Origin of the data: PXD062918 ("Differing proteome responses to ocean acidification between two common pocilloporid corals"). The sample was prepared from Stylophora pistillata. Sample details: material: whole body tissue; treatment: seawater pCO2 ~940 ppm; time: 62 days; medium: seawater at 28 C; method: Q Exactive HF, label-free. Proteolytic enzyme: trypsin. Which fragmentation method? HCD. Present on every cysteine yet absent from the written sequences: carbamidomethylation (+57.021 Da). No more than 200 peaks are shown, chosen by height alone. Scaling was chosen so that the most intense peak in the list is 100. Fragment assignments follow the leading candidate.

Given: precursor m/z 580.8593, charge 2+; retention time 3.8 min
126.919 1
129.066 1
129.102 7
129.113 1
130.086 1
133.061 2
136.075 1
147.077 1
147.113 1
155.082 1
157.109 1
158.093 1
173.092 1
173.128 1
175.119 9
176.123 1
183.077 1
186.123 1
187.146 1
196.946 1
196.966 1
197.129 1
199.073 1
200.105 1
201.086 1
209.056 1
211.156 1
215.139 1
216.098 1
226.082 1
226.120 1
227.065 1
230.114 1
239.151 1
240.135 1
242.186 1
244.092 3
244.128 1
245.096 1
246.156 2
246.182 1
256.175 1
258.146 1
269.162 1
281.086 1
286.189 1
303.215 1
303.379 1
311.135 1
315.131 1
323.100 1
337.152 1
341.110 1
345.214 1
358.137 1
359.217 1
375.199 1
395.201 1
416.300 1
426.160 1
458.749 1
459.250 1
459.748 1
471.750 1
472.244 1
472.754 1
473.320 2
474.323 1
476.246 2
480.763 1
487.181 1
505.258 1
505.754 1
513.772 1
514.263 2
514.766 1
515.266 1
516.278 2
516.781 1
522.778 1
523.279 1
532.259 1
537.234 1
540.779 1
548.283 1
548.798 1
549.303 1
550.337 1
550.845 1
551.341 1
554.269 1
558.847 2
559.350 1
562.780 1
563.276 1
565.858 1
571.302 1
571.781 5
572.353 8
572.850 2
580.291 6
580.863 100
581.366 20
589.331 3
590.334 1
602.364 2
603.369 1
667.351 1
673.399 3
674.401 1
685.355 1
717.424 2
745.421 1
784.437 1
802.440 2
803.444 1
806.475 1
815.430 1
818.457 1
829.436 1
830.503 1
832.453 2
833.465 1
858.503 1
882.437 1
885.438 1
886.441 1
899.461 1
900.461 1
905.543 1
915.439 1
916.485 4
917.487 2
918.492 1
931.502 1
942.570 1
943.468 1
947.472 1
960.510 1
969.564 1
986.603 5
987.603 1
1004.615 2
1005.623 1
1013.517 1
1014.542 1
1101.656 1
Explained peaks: 175.119: y(1); 303.215: y(2); 416.300: y(3); 806.475: y(7); 905.543: y(8); 1004.615: y(9); 256.175: b(2); 745.421: b(7); 858.503: b(8); 986.603: b(9); 157.109: y(1)-H2O; 158.093: y(1)-NH3; 286.189: y(2)-NH3; 239.151: b(2)-NH3; 969.564: b(9)-NH3; 129.113: a(1); 717.424: a(7); 572.353: prec-NH3++; 580.863: prec++; 176.123: y(1) iso1; 572.850: prec-NH3++ iso1; 581.366: prec++ iso1; 987.603: b(9) iso1; 1005.623: y(9) iso1
Proposed peptide: RVVTTTSIKR
Chance of being right: 99%
Modified residues: none; Molecular formula: C49H93N17O15; Precursor mass error: +0.3 ppm; Protein: Microtubule-actin cross-linking factor 1, isoforms 1/2/3/5 (MACF1, A0A2B4SNH0); Observed mass: 1159.704 Da